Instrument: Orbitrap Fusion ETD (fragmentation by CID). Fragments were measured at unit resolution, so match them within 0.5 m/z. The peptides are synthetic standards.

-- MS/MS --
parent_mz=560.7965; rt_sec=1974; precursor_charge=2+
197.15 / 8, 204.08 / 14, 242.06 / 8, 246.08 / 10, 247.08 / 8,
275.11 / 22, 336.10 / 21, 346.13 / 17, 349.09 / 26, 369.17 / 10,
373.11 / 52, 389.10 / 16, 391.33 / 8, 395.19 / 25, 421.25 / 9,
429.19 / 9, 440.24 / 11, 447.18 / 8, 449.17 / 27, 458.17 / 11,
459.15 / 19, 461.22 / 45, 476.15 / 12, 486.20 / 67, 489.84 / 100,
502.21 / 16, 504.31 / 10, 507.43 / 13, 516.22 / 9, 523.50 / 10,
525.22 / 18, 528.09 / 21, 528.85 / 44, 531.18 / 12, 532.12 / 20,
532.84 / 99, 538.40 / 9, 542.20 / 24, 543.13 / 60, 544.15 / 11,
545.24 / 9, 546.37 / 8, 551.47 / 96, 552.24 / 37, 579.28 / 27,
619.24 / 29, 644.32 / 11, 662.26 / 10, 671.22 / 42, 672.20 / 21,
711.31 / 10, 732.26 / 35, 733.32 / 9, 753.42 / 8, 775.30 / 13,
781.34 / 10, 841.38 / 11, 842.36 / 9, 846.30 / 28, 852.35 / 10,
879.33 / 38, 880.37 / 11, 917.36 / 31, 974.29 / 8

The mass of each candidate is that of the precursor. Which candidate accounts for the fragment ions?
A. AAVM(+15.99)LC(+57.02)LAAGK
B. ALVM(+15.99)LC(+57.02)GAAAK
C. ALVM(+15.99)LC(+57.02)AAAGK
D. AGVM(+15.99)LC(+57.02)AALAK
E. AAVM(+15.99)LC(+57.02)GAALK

Answer A: AAVM(+15.99)LC(+57.02)LAAGK. Matches (b and y ions) = 18 for A, 4 for B, 9 for C, 3 for D and 12 for E.

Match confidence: high, 99%
Peak assignments:
204.08: y2+
242.06: b3+
275.11: y3+
346.13: y4+
389.10: b4+
440.24: y8++
459.15: y5+
489.84: y9++
502.21: b5+
525.22: y10++
551.47: prec-H2O++
619.24: y6+
662.26: b6+
732.26: y7+
733.32: y7+ isotope
775.30: b7+
846.30: b8+
879.33: y8+
880.37: y8+ isotope
917.36: b9+